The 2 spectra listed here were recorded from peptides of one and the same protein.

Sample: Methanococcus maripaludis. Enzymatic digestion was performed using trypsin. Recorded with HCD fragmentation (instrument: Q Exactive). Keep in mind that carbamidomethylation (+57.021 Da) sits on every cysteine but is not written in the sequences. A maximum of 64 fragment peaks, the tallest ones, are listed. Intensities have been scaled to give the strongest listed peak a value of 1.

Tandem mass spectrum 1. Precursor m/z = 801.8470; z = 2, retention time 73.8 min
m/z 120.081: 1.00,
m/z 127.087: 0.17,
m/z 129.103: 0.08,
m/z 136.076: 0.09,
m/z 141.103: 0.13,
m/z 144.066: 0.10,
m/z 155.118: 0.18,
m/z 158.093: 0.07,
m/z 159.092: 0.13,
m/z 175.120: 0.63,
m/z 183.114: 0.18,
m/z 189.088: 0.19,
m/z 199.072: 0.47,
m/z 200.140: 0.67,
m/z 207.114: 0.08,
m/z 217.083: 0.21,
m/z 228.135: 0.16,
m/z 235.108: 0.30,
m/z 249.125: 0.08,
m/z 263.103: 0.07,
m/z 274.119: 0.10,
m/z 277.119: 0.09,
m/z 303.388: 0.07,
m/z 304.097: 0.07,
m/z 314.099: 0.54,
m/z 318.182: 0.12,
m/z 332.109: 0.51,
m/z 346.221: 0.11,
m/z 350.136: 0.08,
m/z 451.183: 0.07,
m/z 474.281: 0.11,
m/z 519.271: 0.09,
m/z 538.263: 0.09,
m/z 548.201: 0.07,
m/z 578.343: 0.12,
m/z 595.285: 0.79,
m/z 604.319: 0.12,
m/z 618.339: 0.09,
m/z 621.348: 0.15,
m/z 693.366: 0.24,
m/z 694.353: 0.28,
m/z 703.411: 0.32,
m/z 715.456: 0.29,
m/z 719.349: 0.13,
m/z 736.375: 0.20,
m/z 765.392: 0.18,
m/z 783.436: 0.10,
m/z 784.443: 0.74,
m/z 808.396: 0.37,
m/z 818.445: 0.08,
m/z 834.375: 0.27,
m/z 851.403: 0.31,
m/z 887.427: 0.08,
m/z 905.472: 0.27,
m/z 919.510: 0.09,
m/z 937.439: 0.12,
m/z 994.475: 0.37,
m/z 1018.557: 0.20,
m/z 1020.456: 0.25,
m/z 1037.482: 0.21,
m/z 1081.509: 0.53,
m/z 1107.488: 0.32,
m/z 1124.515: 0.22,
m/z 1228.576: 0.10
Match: DTDFSWDDFQK(carb)R, probable, 90%
Ions assigned:
m/z 120.08: Imm-F
m/z 158.09: y1-NH3
m/z 159.09: Imm-W
m/z 175.12: y1
m/z 189.09: a2
m/z 199.07: b2-H2O
m/z 207.11: int. FS-CO
m/z 217.08: b2
m/z 235.11: int. FS
m/z 263.10: int. DF
m/z 274.12: int. SW
m/z 314.10: b3-H2O
m/z 332.11: b3
m/z 346.22: y2
m/z 350.14: int. DFS
m/z 451.18: int. TDFS
m/z 474.28: y3
m/z 548.20: b5-H2O
m/z 604.32: y4-NH3
m/z 621.35: y4
m/z 719.35: y5-NH3
m/z 736.38: y5
m/z 834.38: y6-NH3
m/z 851.40: y6
m/z 1020.46: y7-NH3
m/z 1037.48: y7
m/z 1107.49: y8-NH3
m/z 1124.52: y8

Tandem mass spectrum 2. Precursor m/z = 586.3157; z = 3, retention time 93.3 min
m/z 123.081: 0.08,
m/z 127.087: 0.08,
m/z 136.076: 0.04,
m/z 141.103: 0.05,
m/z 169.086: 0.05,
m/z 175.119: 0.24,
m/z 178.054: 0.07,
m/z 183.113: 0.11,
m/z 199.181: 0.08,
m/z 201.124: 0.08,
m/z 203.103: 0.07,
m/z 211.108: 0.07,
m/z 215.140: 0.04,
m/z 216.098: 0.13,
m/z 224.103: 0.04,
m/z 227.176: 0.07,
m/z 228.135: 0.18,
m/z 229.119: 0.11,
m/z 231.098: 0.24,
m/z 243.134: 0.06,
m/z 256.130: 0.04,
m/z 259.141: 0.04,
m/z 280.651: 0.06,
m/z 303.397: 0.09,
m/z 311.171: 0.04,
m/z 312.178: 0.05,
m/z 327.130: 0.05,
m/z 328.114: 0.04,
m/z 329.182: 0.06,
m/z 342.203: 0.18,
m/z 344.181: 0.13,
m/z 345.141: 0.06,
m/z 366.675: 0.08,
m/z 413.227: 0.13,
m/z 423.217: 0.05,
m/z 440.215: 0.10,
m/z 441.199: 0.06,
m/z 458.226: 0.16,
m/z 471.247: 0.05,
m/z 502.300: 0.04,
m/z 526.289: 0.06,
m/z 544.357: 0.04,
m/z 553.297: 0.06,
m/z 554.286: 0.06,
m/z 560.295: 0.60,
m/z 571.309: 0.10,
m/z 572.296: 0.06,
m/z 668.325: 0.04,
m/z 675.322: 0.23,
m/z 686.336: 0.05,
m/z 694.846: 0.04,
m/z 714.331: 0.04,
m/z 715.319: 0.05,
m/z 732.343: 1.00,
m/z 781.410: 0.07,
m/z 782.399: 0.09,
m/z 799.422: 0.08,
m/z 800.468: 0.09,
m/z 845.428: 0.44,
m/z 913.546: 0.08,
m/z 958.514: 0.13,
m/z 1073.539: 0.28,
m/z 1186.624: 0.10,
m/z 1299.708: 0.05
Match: INTELIDIIGN(deam)FTHR, secure, 99%
Ions assigned:
m/z 175.12: y1
m/z 199.18: int. LI-CO
m/z 201.12: int. ID-CO
m/z 203.10: int. TE-CO
m/z 211.11: b2-NH3
m/z 215.14: int. EL-CO
m/z 216.10: int. NT
m/z 227.18: int. LI
m/z 228.14: b2
m/z 229.12: int. ID
m/z 231.10: int. TE
m/z 243.13: int. EL
m/z 280.65: y4++
m/z 311.17: b3-H2O
m/z 312.18: y2
m/z 327.13: int. NTE-H2O
m/z 329.18: b3
m/z 342.20: int. LID
m/z 344.18: int. TEL
m/z 345.14: int. NTE
m/z 366.68: y6++
m/z 413.23: y3
m/z 423.22: y7++
m/z 440.22: b4-H2O
m/z 441.20: b4-NH3
m/z 458.23: b4
m/z 471.25: y8-NH3++
m/z 553.30: b5-H2O
m/z 554.29: b5-NH3
m/z 560.30: y4
m/z 571.31: b5
m/z 675.32: y5
m/z 714.33: y6-H2O
m/z 715.32: y6-NH3
m/z 732.34: y6
m/z 781.41: b7-H2O
m/z 782.40: b7-NH3
m/z 799.42: b7
m/z 845.43: y7
m/z 958.51: y8
m/z 1073.54: y9
m/z 1186.62: y10
m/z 1299.71: y11

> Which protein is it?
Methionine--tRNA ligase (metG, Q6M0E5).

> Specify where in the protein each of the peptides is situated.
DTDFSWDDFQKR (359-370), INTELIDIIGNFTHR (371-385).

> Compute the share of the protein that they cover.
Sequence coverage is 4% (27 of 663 residues).